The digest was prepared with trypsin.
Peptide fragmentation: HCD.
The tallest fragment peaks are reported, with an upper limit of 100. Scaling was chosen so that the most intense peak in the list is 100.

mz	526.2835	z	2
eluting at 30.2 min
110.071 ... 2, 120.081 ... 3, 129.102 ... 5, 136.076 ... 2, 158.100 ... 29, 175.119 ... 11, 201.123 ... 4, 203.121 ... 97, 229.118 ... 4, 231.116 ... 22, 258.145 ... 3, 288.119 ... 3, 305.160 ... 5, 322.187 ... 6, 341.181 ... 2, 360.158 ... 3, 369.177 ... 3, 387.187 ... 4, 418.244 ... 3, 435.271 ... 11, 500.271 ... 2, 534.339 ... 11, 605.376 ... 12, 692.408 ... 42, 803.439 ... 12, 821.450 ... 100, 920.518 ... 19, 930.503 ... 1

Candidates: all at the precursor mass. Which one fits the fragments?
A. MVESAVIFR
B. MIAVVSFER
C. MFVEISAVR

Best fit: A

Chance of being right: 99%
Identified fragments: [(120.081, "Imm-F"), (175.119, "y1"), (201.123, "int VE-28"), (203.121, "a2"), (229.118, "int VE"), (231.116, "b2"), (258.145, "int SAV"), (288.119, "int ESA"), (305.160, "y2-17"), (322.187, "y2"), (360.158, "b3"), (387.187, "int VESA"), (418.244, "y3-17"), (435.271, "y3"), (534.339, "y4"), (605.376, "y5"), (692.408, "y6"), (803.439, "y7-18"), (821.450, "y7"), (920.518, "y8")]